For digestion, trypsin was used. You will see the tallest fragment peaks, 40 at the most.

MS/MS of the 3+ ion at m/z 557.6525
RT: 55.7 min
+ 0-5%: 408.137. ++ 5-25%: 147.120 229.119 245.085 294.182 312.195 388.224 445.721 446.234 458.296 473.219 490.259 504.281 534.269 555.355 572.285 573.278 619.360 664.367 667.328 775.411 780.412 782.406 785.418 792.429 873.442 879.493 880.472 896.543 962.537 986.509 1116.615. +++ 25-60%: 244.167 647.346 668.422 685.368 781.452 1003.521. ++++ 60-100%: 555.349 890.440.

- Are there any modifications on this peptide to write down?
  None.

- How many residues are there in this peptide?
  14 amino acid residues.

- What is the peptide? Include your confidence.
  FRETLQDLLPTLPK
Confidence: near certain

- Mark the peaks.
  229.119 [int. DL] | 244.167 [y2+] | 294.182 [int. LPT-H2O] | 312.195 [int. LPT] | 445.721 [b7++] | 458.296 [y4+] | 504.281 [y9-NH3++] | 534.269 [b4+] | 555.349 [y5+] | 619.360 [a5+] | 647.346 [b5+] | 668.422 [y6+] | 775.411 [b6+] | 890.440 [b7+] | 896.543 [y8+] | 986.509 [b8-NH3+] | 1003.521 [b8+] | 1116.615 [b9+]